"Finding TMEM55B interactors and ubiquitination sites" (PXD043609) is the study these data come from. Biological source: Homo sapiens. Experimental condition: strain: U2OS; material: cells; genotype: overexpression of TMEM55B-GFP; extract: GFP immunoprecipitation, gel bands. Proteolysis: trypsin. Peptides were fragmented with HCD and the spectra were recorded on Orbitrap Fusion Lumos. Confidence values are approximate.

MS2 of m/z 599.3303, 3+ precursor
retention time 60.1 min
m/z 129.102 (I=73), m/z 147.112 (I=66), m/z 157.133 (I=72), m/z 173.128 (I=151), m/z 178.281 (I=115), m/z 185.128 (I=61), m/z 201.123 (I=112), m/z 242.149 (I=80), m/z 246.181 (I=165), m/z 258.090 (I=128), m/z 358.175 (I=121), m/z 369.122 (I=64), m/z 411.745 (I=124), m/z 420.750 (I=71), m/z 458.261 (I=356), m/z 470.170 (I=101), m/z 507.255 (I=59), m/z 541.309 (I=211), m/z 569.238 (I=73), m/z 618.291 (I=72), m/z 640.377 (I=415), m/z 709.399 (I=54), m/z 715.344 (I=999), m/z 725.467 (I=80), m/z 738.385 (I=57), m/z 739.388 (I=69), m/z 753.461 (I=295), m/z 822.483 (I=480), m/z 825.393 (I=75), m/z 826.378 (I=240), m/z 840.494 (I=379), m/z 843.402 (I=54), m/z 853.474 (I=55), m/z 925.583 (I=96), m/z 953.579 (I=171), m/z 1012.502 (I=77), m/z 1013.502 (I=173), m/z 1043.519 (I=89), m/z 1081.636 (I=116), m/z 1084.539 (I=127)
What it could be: {"VRLGDVISIQPC(+57.02)PDVK": "very high"}
Modified residues: carbamidomethylation on C12
Chemical formula: C78H134N22O24S
Monoisotopic mass: 1794.9662 Da
Mass error: +1.6 ppm
Matched intensity: 85%
Protein match: Transitional endoplasmic reticulum ATPase (VCP, P55072)
Assignments: [(715.344, "y6"), (822.483, "b8-H2O"), (640.377, "b6"), (840.494, "b8"), (458.261, "y4"), (753.461, "b7"), (826.378, "y7-NH3"), (541.309, "b5"), (953.579, "b9"), (246.181, "y2"), (173.128, "int(IS-CO)"), (258.090, "int(PC(+57.02))"), (411.745, "b8-H2O++"), (358.175, "y6++"), (1081.636, "b10"), (201.123, "int(IS)"), (470.170, "int(PC(+57.02)PD)"), (925.583, "a9"), (1043.519, "y9"), (725.467, "a7"), (242.149, "int(IQ)"), (825.393, "y7-H2O"), (569.238, "int(PC(+57.02)PDV)"), (129.102, "y1-H2O"), (618.291, "y5"), (420.750, "b8++"), (147.112, "y1"), (843.402, "y7")]